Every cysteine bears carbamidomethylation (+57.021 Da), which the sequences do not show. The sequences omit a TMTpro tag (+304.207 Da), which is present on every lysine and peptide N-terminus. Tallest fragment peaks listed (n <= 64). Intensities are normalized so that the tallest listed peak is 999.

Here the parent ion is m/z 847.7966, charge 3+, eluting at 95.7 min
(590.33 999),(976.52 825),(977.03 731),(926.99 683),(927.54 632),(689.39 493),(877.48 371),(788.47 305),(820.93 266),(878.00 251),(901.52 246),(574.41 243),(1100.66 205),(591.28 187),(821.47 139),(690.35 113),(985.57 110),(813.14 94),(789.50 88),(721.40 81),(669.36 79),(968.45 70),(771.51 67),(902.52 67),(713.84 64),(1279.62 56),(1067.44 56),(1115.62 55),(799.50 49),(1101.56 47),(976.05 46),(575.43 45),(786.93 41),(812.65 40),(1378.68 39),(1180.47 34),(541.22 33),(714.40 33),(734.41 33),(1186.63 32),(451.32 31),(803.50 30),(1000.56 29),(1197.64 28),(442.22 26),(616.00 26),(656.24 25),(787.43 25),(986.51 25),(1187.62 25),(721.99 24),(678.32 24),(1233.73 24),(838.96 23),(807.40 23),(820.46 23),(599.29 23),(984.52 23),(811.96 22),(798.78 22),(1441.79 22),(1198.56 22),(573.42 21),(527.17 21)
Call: VAVPGAWDPSAADVIVVPGGGFR (prob. 99%)
Mods: only the fixed ones | Formula: C111[13C]7H182N28[15N]2O32 | Precursor mass error: -1.3 ppm | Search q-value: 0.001 | Protein match: ThiJ/PfpI family protein (KY5_7926c, A0A291QN69) | Protein's organism: Streptomyces formicae | Specificity: one end was not made by the enzyme
Peaks accounted for:
(590.33 999) [y6],(976.52 825) [b17^2],(977.03 731) [none],(926.99 683) [b16^2],(927.54 632) [none],(689.39 493) [y7],(877.48 371) [b15^2],(788.47 305) [y8],(820.93 266) [b14^2],(878.00 251) [none],(901.52 246) [y9],(574.41 243) [b3],(1100.66 205) [b8],(591.28 187) [y6+i],(821.47 139) [none],(690.35 113) [y7+i],(985.57 110) [b7],(813.14 94) [none],(789.50 88) [y8+i],(721.40 81) [y15^2],(669.36 79) [b11-H2O^2],(968.45 70) [none],(771.51 67) [none],(902.52 67) [y9+i],(713.84 64) [none],(1279.62 56) [none],(1067.44 56) [none],(1115.62 55) [y11],(799.50 49) [b6],(1101.56 47) [b8+i],(976.05 46) [none],(575.43 45) [b3+i],(786.93 41) [none],(812.65 40) [none],(1378.68 39) [none],(1180.47 34) [none],(541.22 33) [none],(714.40 33) [none],(734.41 33) [none],(1186.63 32) [y12],(451.32 31) [y9^2],(803.50 30) [none],(1000.56 29) [y10],(1197.64 28) [b9],(442.22 26) [none],(616.00 26) [none],(656.24 25) [none],(787.43 25) [none],(986.51 25) [b7+i],(1187.62 25) [y12+i],(721.99 24) [none],(678.32 24) [none],(1233.73 24) [none],(838.96 23) [none],(807.40 23) [none],(820.46 23) [none],(599.29 23) [none],(984.52 23) [y20^2],(811.96 22) [b14-H2O^2],(798.78 22) [none],(1441.79 22) [y15],(1198.56 22) [b9+i],(573.42 21) [none],(527.17 21) [none]

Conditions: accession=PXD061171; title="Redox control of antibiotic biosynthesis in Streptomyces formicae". Organism(s): Streptomyces formicae. Recorded for this sample: material: whole-cell biomass; medium: SFM agar; time: 5 days growth. Digestion protease: trypsin. Acquired on Orbitrap Eclipse with CID. Fragments were measured at unit resolution, so match them within 0.5 m/z.